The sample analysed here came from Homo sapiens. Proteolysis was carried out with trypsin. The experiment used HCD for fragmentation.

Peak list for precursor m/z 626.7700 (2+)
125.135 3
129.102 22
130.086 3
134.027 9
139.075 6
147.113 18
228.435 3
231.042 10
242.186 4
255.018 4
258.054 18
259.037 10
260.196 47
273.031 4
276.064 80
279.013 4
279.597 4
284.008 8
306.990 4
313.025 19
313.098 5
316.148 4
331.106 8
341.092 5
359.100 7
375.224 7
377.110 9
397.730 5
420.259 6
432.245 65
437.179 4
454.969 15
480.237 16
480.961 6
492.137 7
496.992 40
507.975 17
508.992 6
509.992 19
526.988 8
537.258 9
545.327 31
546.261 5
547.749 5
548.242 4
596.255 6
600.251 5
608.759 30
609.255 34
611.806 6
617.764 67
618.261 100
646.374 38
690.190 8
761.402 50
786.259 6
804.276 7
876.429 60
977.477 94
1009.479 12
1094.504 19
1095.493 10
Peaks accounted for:
y1-H2O	129.102
y1-NH3	130.086
y1	147.113
y2-H2O	242.186
b2-H2O	258.054
b2-NH3	259.037
y2	260.196
b2	276.064
b3-H2O	359.100
y3	375.224
b3	377.110
y4	432.245
y9-H2O^2	480.237
b4	492.137
y5	545.327
precursor-H2O^2	617.764
precursor-NH3^2	618.261
y6	646.374
y7	761.402
b7-NH3	804.276
y8	876.429
y9	977.477
Best hit: C(cam)N(deam)TDDTIGDLK - 99%
Modified residues: carbamidomethylation on C1 and deamidation on N2
Elemental formula: C49H81N13O23S
Calculated mass: 1251.5289 Da
Precursor mass error: -2.8 ppm
Bonds covered: 9 of 10
Stretches of unproven order: C1-N2